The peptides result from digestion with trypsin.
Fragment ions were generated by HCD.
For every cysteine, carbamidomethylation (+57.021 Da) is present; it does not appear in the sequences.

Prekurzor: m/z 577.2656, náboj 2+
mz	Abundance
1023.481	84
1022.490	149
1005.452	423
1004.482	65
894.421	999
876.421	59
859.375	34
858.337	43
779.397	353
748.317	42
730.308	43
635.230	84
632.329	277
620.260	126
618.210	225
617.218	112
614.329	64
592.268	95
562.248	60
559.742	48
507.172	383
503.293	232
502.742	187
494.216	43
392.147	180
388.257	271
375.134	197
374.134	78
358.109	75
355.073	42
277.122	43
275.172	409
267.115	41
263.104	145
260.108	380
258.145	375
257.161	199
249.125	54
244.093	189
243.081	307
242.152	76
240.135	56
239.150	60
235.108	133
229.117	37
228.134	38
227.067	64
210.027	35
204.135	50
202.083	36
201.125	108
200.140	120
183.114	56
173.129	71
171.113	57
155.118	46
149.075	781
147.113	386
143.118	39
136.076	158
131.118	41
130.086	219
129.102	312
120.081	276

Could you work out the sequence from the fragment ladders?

For precursor m/z 577.2656 and charge 2+: neutral mass 1152.517 Da.

y-ion series, C-terminus onward, starting at 19.018 (water plus a proton):
y1 147.113: +128.095 = K
y2 275.172: +128.059 = Q
y3 388.257: +113.085 = L/I
y5 632.329: +244.072 = a gap that fits D + E, or M(+15.99) + P (order open)
y6 779.397: +147.068 = F
y7 894.421: +115.024 = D
y8 1022.490: +128.069 = Q
From the last y ion up to MH+: 131.03 = M

b ions in order from the N-terminus, measured from a proton (1.007):
b2 260.108: +259.101 = a gap that fits C(+57.02) + V, or M + Q (order open)
b3 375.134: +115.026 = D

Result: MQDF[244.072 Da]LQK, incomplete where a mass is shown. Each L may be isoleucine.

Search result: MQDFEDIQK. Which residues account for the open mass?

244.072 Da is ED, whose residues add up to 244.070.
Whole peptide: calculated 1152.512 Da, measured 1152.517.

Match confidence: 0.99
Identified fragments: 147.113 [y(1)]; 275.172 [y(2)]; 388.257 [y(3)]; 632.329 [y(5)]; 779.397 [y(6)]; 894.421 [y(7)]; 1022.490 [y(8)]; 260.108 [b(2)]; 375.134 [b(3)]; 129.102 [y(1)-18]; 130.086 [y(1)-17]; 257.161 [y(2)-18]; 258.145 [y(2)-17]; 876.421 [y(7)-18]; 1005.452 [y(8)-17]; 502.742 [y(8)-18(2+)]; 243.081 [b(2)-17]; 358.109 [b(3)-17]; 235.108 [internal-DF-28]; 242.152 [internal-IQ]; 244.093 [internal-QD]; 263.104 [internal-DF]; 374.134 [internal-DFE-18]; 392.147 [internal-DFE]; 507.172 [internal-DFED]; 120.081 [imm(F)]